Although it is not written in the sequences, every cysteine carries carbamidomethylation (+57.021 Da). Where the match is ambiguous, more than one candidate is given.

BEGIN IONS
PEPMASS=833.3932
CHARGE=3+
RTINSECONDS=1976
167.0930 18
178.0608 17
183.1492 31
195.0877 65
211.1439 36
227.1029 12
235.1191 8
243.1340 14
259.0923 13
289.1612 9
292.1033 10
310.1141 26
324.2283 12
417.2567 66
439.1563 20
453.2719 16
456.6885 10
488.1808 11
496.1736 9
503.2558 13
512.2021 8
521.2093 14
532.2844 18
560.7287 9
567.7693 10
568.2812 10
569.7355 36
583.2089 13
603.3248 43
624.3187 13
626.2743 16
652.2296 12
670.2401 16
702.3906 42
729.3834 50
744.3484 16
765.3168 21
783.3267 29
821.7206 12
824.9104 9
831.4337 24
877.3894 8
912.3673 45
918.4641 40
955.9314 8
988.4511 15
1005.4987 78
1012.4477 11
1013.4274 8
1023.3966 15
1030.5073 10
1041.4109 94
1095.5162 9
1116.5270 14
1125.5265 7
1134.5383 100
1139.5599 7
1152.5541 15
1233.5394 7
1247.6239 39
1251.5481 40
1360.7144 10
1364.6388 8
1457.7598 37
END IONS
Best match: GHDEGSSLEEPLIESSEVADNRK 0.99
Modified residues: none
Formula: C102H164N30O43
Calculated monoisotopic mass: 2497.1569 Da
Mass error: +0.4 ppm
Bonds covered: 19 of 22
Precursor neutral mass: 2497.158 Da
Order not fixed by the main ion series: G1-H2, N21-K23
Fragment assignments:
1134.5383 → y(10)
1041.4109 → b(10)
1005.4987 → y(9)
417.2567 → y(3)
195.0877 → b(2)
729.3834 → y(13)++
912.3673 → b(9)
603.3248 → y(5)
702.3906 → y(6)
1251.5481 → b(12)
918.4641 → y(8)
1247.6239 → y(11)
1457.7598 → y(13)
569.7355 → b(11)++
211.1439 → internal PL
183.1492 → internal PL-CO
783.3267 → b(8)
310.1141 → b(3)
831.4337 → y(7)
765.3168 → b(8)-H2O
439.1563 → b(4)
532.2844 → y(4)
167.0930 → a(2)
670.2401 → b(7)
453.2719 → internal EPLI
626.2743 → b(12)++
1023.3966 → b(10)-H2O
1152.5541 → y(21)++
1116.5270 → y(10)-H2O
521.2093 → b(10)++
243.1340 → internal LE
583.2089 → b(6)
259.0923 → internal EE
624.3187 → y(11)++
503.2558 → y(9)++
324.2283 → internal PLI
652.2296 → b(7)-H2O
227.1029 → internal EP
1360.7144 → y(12)
567.7693 → y(10)++
1030.5073 → y(19)++
456.6885 → b(9)++
560.7287 → b(11)-H2O++
496.1736 → b(5)
1364.6388 → b(13)
512.2021 → b(10)-H2O++
1233.5394 → b(12)-H2O

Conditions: Sample conditions: run type: standard. Acquired with HCD fragmentation. The sample consists of synthetic peptides.